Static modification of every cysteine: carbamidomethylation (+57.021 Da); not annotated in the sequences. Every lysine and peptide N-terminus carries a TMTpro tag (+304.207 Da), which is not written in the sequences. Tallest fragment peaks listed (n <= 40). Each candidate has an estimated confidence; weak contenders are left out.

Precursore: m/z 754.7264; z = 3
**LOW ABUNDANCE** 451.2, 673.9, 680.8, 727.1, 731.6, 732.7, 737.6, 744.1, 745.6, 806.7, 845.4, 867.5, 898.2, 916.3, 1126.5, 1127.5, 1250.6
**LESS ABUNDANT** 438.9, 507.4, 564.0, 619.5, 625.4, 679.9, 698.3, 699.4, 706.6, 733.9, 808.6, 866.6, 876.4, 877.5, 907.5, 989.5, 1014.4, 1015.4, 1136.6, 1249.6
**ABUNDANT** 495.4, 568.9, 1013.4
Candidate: SNLQEIFLPAFPCHER
Reliability: almost certain, 99%
Mods: only the fixed ones; Calculated monoisotopic mass: 2261.1588 Da; Intensity explained: 74%; Bond coverage: 8 of 15; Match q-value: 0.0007; Organism: Homo sapiens; Precursor neutral mass: 2261.157 Da
Peaks accounted for: 698.3 y(5) | 845.4 y(6) | 916.3 y(7) | 1013.4 y(8) | 507.4 y(8)²⁺ | 1126.5 y(9) | 564.0 y(9)²⁺ | 619.5 b(3) | 876.4 b(5) | 438.9 b(5)²⁺ | 989.5 b(6) | 495.4 b(6)²⁺ | 1136.6 b(7) | 568.9 b(7)²⁺ | 1249.6 b(8) | 625.4 b(8)²⁺ | 673.9 b(9)²⁺ | 898.2 y(7)-H2O | 699.4 y(5) iso1 | 877.5 b(5) iso1 | 1014.4 y(8) iso1 | 1127.5 y(9) iso1 | 1250.6 b(8) iso1

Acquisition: Species: Homo sapiens. Conditions of this sample: material: retina (macular punch inferior to fovea); mixed in multiplex: post-mortem interval 12 h and 18 h, 7 donors; fraction: high pH fraction 31% acetonitrile. Proteolysis was carried out with trypsin. Acquisition: CID on Orbitrap Eclipse. Low-resolution MS/MS; allow 0.5 m/z on fragment masses.